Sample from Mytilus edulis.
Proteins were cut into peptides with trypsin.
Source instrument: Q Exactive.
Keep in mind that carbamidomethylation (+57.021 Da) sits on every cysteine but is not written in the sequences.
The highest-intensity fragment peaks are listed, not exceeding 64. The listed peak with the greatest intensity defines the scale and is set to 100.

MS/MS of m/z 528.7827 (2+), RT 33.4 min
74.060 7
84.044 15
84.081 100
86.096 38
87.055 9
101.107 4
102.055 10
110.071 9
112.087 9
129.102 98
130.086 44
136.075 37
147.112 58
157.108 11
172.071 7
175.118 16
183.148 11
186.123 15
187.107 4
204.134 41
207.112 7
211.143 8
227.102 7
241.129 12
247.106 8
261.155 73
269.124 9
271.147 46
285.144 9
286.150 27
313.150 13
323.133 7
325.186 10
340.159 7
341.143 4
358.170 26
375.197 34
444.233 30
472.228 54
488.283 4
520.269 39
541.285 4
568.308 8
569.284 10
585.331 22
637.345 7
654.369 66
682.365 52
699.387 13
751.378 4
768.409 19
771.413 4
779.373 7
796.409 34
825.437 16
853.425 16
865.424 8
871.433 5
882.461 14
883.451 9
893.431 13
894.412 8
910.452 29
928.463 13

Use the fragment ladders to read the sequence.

Converting the precursor at m/z 528.7827 (2+) to neutral mass gives 1055.551 Da.

y ladder as read from the C-terminus, with water plus a proton (19.018) as the base:
y1 147.112: +128.094 = K
y2 204.134: +57.022 = G
y3 261.155: +57.021 = G
y4 375.197: +114.042 = N
y5 488.283: +113.086 = L/I
y6 585.331: +97.048 = P
y7 771.413: +186.082 = W
Step from the last y ion to MH+: 285.15 = a gap (could be E + R, or V + W, in either order)

b series, N-terminal end first, starting from the mass of a proton (1.007):
b2 286.150: +285.143 = a gap (could be E + R, or V + W, in either order)
b3 472.228: +186.078 = W
b4 569.284: +97.056 = P
b5 682.365: +113.081 = L/I
b6 796.409: +114.044 = N
b7 853.425: +57.016 = G
b8 910.452: +57.027 = G
From the last b ion up to MH+ less water: 128.10 = K

These steps get as far as [285.143 Da]WPLNGGK, leaving the gaps open. L stands for leucine or isoleucine, which have the same mass.

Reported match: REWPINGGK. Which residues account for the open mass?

285.143: RE, 285.144 by calculation
Its calculated mass is 1055.551 Da, and the precursor gives 1055.551.

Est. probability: 0.99
Fragment annotation:
ion	m/z
y1+	147.112
y2+	204.134
y3+	261.155
y4+	375.197
y5+	488.283
y6+	585.331
y7+	771.413
b2+	286.150
b3+	472.228
b4+	569.284
b4++	285.144
b5+	682.365
b6+	796.409
b7+	853.425
b8+	910.452
y1-H2O+	129.102
y1-NH3+	130.086
y2-H2O+	186.123
y2-NH3+	187.107
y4-NH3+	358.170
y6-NH3+	568.308
b2-NH3+	269.124
b6-NH3+	779.373
b8-NH3+	893.431
a3+	444.233
a4+	541.285
a5+	654.369
a6+	768.409
a7+	825.437
a8+	882.461
parent-NH3++	520.269
int(NG)	172.071
int(PI-CO)	183.148
int(PI)	211.143
int(PIN)	325.186
E-H2O immonium	84.044
K-NH3 immonium	84.081
L/I immonium	86.096
N immonium	87.055
K immonium	101.107
E immonium	102.055
R-NH3 immonium	112.087